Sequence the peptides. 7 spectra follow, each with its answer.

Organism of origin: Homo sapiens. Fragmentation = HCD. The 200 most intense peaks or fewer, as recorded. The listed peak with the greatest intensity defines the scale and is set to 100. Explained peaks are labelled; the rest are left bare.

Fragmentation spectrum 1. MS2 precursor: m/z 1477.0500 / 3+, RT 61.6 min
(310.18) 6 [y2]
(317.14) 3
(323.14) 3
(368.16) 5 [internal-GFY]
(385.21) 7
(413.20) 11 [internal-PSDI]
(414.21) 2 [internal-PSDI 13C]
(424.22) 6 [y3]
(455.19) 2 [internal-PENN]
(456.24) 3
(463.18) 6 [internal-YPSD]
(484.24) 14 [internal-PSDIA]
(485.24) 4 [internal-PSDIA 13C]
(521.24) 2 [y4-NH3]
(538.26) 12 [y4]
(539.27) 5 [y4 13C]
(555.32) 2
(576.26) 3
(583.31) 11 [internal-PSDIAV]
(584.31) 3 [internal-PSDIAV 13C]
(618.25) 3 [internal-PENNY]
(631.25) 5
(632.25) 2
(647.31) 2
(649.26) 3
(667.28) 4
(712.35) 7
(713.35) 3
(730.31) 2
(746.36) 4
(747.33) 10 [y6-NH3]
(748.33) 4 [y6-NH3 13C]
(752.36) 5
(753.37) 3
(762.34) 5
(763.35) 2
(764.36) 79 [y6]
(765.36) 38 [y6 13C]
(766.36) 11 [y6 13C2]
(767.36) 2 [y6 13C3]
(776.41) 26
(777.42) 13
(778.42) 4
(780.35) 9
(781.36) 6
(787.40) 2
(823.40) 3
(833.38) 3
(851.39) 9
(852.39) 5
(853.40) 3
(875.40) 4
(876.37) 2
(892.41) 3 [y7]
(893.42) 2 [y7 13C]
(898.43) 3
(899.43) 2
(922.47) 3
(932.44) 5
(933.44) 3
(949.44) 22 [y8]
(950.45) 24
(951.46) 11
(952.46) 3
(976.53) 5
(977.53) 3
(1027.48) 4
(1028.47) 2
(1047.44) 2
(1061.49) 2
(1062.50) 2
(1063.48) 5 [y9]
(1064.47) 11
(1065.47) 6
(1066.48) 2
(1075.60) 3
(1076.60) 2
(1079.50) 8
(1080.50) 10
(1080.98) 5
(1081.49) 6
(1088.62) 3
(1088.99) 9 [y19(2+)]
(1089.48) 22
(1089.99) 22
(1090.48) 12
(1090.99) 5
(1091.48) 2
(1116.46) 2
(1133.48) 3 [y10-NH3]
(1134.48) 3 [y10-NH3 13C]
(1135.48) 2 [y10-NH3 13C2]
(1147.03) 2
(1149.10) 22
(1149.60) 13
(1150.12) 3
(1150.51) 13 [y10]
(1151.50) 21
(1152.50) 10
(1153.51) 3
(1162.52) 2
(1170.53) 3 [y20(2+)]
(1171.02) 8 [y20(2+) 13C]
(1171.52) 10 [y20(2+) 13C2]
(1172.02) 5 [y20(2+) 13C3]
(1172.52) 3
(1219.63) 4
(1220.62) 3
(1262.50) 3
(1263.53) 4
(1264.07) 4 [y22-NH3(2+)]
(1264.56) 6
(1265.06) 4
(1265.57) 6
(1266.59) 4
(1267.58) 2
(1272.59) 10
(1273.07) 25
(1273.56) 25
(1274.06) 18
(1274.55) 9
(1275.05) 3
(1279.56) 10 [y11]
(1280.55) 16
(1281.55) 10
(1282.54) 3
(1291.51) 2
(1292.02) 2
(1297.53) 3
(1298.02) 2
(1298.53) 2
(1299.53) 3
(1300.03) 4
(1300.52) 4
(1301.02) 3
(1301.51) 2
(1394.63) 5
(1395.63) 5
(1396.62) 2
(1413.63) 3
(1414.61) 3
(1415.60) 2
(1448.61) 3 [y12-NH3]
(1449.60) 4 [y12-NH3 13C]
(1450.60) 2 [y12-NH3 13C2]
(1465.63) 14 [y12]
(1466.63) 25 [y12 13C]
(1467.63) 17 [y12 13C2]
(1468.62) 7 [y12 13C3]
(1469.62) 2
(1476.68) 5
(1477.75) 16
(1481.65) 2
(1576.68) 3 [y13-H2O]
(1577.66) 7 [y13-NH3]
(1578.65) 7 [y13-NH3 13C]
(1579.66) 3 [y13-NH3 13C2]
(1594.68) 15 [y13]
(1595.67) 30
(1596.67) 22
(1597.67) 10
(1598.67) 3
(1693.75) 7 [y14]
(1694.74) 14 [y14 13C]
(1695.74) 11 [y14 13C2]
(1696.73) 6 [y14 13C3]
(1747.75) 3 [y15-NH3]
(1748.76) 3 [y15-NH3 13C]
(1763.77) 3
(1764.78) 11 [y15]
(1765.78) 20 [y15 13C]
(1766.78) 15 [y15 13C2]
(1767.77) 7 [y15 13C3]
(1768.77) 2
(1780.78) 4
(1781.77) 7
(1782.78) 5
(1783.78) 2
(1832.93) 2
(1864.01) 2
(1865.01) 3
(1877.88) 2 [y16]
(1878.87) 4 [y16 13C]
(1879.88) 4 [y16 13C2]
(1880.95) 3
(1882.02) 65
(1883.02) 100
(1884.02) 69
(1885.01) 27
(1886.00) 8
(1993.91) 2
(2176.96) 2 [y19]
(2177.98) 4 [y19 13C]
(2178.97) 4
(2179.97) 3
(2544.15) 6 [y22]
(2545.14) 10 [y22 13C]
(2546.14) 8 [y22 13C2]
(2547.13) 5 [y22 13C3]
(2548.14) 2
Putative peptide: RDELTKNQVSLTC(cam)LVKGFYPSDIAVEWESNGQPENNYK (0.90)

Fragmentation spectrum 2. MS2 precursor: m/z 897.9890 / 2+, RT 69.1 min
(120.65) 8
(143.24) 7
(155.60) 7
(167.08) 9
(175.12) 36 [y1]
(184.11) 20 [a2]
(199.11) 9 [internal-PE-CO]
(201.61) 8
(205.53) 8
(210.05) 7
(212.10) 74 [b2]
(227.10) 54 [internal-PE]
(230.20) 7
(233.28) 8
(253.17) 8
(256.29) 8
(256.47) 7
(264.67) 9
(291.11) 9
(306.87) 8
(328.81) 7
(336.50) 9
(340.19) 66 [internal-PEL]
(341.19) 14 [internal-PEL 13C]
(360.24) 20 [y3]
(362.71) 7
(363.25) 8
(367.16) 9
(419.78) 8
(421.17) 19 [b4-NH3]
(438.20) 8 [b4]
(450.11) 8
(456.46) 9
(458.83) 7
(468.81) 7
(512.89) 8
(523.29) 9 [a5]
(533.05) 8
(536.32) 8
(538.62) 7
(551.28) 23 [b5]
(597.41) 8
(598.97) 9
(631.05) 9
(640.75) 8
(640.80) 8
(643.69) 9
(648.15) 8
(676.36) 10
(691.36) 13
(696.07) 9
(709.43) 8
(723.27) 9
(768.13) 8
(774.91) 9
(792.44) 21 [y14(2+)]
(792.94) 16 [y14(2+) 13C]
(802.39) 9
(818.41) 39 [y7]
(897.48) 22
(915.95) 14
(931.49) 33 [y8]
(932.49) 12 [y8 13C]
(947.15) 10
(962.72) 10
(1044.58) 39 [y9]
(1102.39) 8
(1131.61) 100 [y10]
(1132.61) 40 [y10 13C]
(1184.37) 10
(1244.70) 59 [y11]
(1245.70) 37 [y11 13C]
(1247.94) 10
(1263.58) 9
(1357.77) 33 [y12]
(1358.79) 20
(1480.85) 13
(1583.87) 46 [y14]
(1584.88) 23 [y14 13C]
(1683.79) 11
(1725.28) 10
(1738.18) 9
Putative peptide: PNPELLSLLQNSEGKR (0.99)

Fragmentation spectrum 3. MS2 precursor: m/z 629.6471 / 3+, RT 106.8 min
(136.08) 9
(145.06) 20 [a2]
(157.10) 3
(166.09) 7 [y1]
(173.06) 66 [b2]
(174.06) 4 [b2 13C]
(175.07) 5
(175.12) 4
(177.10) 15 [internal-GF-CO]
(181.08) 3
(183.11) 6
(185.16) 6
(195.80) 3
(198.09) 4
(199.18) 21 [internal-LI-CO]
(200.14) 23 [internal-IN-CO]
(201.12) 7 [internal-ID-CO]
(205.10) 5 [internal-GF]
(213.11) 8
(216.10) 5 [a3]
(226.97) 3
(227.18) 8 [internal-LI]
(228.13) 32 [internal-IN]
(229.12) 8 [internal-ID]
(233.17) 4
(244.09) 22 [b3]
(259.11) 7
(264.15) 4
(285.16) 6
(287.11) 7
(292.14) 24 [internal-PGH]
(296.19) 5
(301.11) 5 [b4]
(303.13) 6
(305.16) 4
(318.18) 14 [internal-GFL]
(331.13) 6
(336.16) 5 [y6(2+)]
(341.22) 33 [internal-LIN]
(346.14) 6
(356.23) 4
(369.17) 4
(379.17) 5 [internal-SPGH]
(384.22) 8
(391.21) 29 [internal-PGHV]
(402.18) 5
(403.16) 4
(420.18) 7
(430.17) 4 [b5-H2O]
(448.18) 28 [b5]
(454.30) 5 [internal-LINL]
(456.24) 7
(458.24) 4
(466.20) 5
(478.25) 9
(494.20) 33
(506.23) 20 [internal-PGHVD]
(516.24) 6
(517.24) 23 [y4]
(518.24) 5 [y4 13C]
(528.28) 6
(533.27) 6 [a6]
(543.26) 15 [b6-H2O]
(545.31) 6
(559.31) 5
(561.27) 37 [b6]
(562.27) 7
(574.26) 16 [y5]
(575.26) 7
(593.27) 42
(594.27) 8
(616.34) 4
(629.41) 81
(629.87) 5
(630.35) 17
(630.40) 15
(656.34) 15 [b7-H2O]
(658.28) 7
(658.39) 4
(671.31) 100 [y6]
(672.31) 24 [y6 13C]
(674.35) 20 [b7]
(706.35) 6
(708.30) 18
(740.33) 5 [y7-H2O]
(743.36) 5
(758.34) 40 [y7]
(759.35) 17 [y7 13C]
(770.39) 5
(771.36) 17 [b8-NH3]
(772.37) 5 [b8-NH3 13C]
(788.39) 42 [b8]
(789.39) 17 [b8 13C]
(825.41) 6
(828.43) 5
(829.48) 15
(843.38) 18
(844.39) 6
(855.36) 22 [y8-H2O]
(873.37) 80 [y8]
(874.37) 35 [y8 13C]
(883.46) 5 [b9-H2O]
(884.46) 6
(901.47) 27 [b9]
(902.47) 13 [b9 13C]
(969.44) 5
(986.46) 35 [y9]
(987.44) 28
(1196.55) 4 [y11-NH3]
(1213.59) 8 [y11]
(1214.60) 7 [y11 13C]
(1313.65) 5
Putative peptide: DGAGFLINLIDSPGHVDF (0.99)

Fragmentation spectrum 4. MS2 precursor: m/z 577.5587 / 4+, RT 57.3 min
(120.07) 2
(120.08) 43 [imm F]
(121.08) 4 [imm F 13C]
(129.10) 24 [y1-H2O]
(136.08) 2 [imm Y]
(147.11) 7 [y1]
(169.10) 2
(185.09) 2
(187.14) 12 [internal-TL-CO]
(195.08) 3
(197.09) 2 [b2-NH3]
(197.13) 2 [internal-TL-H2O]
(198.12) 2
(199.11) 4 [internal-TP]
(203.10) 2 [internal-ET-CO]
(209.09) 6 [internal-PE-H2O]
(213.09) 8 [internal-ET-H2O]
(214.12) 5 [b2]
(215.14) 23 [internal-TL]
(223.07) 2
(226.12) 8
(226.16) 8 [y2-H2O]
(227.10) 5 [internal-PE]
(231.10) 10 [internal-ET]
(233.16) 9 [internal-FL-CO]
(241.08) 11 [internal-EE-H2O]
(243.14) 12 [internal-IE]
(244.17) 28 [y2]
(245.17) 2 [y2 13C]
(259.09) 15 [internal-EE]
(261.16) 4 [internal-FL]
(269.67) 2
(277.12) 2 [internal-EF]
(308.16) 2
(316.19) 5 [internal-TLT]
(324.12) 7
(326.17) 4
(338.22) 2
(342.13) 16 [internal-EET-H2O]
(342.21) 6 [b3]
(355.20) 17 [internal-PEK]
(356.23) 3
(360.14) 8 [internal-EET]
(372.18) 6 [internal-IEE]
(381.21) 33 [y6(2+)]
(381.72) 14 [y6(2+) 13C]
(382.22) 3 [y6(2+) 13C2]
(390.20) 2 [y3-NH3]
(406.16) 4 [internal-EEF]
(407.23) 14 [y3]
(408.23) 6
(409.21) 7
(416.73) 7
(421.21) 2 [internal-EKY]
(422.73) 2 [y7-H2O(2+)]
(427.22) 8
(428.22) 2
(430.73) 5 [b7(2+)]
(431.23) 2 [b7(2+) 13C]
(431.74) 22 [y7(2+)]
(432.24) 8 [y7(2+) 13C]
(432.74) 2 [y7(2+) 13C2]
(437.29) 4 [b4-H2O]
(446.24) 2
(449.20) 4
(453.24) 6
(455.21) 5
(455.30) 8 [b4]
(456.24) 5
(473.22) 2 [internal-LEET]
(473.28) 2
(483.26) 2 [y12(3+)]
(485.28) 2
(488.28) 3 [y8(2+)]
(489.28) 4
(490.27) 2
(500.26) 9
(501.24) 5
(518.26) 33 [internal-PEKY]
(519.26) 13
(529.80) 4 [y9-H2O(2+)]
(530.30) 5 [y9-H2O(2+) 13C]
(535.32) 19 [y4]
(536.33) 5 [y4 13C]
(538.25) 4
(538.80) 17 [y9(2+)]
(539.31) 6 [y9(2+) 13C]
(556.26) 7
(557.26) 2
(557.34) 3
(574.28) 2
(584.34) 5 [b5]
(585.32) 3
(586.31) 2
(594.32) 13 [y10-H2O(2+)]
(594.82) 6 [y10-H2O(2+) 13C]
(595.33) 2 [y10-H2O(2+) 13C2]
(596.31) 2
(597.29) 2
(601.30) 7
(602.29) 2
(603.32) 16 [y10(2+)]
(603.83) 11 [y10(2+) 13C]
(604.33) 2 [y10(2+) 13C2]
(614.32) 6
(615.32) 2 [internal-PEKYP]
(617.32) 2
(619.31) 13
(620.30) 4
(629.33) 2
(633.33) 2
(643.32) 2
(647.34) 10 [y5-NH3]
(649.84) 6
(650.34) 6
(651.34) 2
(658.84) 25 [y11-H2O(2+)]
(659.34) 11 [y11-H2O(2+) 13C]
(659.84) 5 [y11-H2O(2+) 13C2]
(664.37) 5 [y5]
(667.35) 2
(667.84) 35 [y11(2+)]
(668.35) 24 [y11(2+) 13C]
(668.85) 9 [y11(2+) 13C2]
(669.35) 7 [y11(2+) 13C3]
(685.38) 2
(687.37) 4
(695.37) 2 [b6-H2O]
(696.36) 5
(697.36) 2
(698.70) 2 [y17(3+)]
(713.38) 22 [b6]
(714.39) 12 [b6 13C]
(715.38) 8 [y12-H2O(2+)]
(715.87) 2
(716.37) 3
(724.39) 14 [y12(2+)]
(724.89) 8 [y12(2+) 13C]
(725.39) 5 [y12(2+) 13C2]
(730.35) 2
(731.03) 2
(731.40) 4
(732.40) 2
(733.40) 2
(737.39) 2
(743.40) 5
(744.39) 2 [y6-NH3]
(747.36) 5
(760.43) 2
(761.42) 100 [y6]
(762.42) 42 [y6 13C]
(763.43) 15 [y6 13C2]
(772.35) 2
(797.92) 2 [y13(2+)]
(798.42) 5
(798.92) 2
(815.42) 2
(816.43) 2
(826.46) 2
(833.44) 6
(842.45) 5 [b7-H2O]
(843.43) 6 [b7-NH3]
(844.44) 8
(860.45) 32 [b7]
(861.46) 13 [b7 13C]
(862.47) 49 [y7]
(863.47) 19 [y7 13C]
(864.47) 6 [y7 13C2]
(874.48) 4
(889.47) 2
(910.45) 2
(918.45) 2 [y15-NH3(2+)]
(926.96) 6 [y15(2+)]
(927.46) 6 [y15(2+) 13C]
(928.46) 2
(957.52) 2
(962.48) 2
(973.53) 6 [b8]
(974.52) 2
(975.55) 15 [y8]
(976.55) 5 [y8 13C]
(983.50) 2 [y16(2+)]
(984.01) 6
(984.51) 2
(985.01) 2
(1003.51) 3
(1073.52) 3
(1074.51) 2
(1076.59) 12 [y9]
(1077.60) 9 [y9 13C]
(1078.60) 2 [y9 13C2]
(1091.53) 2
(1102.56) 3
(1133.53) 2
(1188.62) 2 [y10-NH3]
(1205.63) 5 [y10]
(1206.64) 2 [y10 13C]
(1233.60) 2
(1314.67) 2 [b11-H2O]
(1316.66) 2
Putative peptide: VNKIEEFLEETLTPEKYPK (0.99)

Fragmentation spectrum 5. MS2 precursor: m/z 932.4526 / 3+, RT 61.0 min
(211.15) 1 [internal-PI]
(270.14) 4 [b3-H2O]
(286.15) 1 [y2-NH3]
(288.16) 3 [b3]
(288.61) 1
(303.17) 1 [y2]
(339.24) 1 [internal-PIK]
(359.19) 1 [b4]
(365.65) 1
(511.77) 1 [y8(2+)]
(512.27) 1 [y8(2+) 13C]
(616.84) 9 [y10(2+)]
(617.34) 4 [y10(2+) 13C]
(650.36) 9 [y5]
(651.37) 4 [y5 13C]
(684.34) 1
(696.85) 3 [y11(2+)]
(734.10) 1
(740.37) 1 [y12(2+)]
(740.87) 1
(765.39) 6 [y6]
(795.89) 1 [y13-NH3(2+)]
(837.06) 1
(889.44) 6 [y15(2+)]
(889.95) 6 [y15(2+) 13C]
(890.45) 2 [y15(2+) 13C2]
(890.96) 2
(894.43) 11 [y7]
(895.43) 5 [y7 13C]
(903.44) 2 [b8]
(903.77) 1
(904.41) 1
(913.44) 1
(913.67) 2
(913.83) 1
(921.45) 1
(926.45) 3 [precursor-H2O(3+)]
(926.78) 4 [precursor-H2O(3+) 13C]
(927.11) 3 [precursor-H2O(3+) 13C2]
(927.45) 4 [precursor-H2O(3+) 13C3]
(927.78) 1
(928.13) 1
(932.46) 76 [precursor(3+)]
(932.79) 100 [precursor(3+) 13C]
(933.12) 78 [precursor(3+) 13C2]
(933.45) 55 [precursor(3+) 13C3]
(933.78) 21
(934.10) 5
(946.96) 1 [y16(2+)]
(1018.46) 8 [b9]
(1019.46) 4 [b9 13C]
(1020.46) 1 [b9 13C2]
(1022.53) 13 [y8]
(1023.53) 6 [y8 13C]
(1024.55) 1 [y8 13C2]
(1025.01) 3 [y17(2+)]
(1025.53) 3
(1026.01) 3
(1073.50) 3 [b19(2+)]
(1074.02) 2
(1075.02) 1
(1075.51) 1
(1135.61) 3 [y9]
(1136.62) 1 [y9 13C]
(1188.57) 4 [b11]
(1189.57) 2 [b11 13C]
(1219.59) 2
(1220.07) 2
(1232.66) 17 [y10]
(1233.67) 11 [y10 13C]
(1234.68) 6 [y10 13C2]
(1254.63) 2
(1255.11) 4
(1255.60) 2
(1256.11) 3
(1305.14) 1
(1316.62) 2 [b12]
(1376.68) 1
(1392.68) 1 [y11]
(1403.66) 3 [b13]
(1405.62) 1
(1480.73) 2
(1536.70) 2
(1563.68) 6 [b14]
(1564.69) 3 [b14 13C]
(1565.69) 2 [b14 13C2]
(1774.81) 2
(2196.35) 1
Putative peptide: STVAC(cam)IDRN(deam)GLQSC(cam)PIKEDSFLQR (0.99)

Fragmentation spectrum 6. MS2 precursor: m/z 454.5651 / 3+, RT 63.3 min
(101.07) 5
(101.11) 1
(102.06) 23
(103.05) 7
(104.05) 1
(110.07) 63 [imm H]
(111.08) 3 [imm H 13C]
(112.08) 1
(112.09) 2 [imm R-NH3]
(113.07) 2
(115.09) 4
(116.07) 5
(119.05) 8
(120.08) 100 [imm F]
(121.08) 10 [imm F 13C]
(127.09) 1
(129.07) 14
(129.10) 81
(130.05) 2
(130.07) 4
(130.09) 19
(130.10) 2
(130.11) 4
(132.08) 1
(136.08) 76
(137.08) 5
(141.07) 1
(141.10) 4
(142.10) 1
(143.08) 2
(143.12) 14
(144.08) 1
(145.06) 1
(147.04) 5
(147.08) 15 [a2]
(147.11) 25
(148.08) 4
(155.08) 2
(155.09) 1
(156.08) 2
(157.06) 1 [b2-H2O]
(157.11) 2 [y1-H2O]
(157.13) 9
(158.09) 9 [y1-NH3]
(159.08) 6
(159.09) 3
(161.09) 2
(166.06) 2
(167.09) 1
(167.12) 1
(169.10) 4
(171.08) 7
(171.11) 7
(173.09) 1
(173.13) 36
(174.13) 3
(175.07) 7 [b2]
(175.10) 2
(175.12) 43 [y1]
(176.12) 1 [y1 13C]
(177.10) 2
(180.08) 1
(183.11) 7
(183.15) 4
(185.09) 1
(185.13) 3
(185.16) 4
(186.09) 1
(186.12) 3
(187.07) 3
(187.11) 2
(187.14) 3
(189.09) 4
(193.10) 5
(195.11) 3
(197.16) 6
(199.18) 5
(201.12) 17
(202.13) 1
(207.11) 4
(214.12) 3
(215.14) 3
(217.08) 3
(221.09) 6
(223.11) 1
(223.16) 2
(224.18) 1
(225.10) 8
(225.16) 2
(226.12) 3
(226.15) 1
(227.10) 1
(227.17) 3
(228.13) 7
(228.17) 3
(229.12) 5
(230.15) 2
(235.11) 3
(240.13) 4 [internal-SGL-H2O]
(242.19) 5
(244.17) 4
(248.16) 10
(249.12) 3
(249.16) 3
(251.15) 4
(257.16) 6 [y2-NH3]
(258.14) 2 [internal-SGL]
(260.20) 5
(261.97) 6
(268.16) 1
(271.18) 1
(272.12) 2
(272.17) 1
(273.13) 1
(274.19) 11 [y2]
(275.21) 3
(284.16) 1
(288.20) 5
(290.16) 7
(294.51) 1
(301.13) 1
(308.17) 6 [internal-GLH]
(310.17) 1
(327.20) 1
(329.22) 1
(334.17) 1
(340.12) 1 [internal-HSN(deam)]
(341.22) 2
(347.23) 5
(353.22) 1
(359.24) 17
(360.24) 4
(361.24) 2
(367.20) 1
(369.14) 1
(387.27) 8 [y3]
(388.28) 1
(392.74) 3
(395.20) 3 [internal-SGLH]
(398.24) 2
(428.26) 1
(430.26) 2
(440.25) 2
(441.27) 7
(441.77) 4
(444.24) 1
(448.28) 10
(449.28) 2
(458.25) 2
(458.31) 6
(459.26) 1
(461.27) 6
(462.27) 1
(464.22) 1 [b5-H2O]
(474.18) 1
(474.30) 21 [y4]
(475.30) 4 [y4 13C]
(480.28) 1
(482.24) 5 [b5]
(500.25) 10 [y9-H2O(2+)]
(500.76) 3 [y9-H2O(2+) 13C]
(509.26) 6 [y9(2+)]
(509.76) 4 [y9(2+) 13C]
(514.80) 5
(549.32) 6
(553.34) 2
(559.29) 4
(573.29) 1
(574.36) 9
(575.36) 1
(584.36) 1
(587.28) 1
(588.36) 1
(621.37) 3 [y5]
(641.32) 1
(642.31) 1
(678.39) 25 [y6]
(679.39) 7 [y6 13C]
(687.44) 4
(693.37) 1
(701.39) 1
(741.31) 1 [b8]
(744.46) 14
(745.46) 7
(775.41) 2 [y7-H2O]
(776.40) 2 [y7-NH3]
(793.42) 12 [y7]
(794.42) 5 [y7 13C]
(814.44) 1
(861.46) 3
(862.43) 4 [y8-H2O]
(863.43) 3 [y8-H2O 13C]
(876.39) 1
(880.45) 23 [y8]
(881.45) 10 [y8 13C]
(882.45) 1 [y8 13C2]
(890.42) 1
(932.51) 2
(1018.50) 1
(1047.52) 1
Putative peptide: SSGLHSN(deam)GFSLVR (0.99)

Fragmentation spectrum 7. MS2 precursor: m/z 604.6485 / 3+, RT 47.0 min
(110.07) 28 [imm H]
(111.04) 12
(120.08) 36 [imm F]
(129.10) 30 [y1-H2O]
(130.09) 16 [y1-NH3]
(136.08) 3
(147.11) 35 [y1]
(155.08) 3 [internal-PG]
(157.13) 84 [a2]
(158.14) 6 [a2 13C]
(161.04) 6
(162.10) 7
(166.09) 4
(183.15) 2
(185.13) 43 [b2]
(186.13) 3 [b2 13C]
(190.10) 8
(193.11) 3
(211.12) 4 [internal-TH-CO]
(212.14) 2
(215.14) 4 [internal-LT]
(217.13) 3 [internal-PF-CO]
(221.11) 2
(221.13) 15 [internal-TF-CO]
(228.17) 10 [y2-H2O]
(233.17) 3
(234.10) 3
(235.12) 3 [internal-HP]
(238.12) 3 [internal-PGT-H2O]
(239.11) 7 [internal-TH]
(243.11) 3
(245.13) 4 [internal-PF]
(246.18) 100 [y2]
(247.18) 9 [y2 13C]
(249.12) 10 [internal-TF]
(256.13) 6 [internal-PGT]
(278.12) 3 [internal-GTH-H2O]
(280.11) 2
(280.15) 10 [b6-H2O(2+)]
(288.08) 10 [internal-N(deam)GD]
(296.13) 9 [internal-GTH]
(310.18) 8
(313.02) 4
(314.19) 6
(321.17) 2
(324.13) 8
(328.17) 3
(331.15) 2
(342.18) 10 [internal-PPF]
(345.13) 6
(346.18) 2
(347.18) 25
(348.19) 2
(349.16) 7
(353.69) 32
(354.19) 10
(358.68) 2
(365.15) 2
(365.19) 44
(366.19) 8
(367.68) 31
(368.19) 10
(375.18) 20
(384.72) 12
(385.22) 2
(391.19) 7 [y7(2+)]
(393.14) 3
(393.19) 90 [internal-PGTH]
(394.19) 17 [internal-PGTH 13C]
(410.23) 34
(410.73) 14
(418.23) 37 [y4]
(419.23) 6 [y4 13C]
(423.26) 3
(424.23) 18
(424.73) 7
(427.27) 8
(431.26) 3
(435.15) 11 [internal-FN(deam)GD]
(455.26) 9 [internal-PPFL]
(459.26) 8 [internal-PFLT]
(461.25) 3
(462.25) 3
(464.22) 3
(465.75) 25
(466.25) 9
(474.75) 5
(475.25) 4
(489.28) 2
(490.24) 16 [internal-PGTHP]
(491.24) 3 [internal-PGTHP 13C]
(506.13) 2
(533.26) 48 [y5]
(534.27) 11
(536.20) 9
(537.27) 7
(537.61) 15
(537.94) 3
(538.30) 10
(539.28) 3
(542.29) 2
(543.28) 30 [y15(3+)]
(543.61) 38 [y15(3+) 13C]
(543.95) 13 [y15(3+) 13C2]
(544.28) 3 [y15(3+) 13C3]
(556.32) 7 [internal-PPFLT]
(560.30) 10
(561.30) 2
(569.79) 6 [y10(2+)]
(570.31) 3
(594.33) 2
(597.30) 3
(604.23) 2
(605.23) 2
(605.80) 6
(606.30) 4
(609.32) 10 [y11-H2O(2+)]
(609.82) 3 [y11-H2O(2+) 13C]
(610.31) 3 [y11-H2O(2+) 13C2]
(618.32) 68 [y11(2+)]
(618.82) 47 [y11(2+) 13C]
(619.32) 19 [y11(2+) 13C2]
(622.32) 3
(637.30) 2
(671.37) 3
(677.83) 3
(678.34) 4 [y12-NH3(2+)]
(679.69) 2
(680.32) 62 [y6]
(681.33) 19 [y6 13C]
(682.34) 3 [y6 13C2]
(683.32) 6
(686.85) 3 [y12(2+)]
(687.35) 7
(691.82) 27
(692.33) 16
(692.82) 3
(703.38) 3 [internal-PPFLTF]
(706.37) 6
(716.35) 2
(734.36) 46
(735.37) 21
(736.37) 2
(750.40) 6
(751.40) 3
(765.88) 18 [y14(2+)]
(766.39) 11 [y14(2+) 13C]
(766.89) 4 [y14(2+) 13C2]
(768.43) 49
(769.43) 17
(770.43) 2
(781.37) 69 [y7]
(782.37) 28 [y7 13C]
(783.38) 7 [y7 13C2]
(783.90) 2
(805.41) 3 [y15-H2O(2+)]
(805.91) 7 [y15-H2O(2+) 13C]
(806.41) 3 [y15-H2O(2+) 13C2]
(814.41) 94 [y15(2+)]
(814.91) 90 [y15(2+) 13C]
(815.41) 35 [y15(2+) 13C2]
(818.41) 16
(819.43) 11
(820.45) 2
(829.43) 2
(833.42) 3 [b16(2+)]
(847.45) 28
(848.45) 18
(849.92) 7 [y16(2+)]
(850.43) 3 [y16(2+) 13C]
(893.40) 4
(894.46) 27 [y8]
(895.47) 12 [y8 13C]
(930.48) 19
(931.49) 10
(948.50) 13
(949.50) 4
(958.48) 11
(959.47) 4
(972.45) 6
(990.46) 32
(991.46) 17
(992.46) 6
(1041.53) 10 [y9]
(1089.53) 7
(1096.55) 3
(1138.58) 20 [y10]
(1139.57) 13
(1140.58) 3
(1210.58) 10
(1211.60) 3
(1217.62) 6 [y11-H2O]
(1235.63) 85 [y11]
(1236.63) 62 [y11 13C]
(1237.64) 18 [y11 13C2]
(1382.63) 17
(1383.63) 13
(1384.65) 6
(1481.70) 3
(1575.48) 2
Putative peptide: LAPGTHPPFLTFN(deam)GDVK (0.99)